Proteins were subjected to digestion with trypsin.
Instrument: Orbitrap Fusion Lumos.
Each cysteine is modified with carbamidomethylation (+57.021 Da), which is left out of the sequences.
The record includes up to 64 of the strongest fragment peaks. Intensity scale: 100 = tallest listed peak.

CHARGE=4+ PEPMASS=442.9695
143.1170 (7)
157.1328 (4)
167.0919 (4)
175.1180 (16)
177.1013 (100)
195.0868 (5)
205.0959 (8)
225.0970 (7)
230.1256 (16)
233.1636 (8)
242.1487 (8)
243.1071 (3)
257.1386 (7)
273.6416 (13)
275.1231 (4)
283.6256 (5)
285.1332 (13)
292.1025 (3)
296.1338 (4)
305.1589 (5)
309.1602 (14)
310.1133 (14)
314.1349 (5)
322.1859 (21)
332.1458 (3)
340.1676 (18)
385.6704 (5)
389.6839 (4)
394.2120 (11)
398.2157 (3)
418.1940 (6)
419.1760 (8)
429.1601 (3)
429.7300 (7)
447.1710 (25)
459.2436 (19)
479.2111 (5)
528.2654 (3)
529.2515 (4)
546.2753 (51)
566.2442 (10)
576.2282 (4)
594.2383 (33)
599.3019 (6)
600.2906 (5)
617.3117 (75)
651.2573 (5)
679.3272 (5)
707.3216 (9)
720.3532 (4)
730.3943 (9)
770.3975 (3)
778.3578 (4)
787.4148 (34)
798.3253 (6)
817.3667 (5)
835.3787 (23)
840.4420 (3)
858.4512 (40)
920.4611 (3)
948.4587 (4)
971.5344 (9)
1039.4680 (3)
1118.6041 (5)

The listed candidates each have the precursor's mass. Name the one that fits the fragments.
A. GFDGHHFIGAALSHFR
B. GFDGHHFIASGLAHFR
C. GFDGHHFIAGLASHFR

Pick C, GFDGHHFIAGLASHFR.

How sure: confident, 99%
Peaks accounted for:
a2: 177.1013
y5: 617.3117
y4: 546.2753
y8: 858.4512
y7: 787.4148
internal-DGHH: 447.1710
y2: 322.1859
y3: 459.2436
y3 2+: 230.1256
y1: 175.1180
internal-DGH: 310.1133
y5 2+: 309.1602
internal-HF: 285.1332
y4 2+: 273.6416
y7 2+: 394.2120
y9: 971.5344
y6: 730.3943
b2: 205.0959
internal-IAG: 242.1487
internal-SH: 225.0970
internal-HF-CO: 257.1386
y8 2+: 429.7300
b7: 798.3253
y5-H2O: 599.3019
y5-NH3: 600.2906
y2-NH3: 305.1589
y10: 1118.6041
internal-GH: 195.0868
b6: 651.2573
internal-GHHF: 479.2111
y4-NH3: 529.2515
internal-HH: 275.1231
internal-ASH: 296.1338
internal-GH-CO: 167.0919
internal-GHH: 332.1458
b10: 1039.4680
y8-H2O: 840.4420
internal-HFI: 398.2157
y4-H2O: 528.2654